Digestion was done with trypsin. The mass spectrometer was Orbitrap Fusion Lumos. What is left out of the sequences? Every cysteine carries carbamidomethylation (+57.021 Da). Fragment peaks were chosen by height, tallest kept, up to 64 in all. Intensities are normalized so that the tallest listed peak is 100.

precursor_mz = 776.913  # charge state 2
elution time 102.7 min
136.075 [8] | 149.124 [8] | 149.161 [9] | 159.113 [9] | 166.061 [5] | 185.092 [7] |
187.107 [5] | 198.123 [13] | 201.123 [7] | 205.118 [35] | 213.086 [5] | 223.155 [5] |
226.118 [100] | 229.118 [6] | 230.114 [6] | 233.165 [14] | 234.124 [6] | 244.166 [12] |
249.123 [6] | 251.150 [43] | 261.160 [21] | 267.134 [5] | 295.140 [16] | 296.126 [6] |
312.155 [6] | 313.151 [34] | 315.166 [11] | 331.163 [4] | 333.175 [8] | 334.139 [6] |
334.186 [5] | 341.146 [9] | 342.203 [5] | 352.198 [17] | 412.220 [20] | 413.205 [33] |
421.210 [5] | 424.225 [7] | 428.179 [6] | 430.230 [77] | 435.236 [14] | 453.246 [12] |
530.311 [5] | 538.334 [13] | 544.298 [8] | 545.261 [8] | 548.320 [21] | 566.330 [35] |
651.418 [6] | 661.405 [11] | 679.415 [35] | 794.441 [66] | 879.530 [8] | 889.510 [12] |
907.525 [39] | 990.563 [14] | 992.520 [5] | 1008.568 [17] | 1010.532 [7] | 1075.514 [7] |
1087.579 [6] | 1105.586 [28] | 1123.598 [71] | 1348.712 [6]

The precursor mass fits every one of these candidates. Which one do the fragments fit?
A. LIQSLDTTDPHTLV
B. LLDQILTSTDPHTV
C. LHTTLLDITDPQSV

Option C, LHTTLLDITDPQSV. Per candidate, the matched b and y ions number 1 for A, 2 for B and 14 for C.

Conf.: 0.99
Peaks accounted for:
185.092: internal DP-CO
187.107: y2-H2O+
198.123: internal PQ-CO
201.123: internal LD-CO
205.118: y2+
213.086: internal DP
223.155: a2+
226.118: internal PQ
229.118: internal LD
251.150: b2+
295.140: internal PQS-H2O
313.151: internal PQS
315.166: y3-H2O+
333.175: y3+
334.186: b3-H2O+
341.146: internal DPQ
342.203: internal LLD
352.198: b3+
412.220: y4-H2O+
413.205: y4-NH3+
428.179: internal DPQS
430.230: y4+
435.236: b4-H2O+
453.246: b4+
538.334: a5+
545.261: y5+
548.320: b5-H2O+
566.330: b5+
651.418: a6+
661.405: b6-H2O+
679.415: b6+
794.441: b7+
879.530: a8+
889.510: b8-H2O+
907.525: b8+
990.563: b9-H2O+
1008.568: b9+
1105.586: b10-H2O+
1123.598: b10+
1348.712: b12+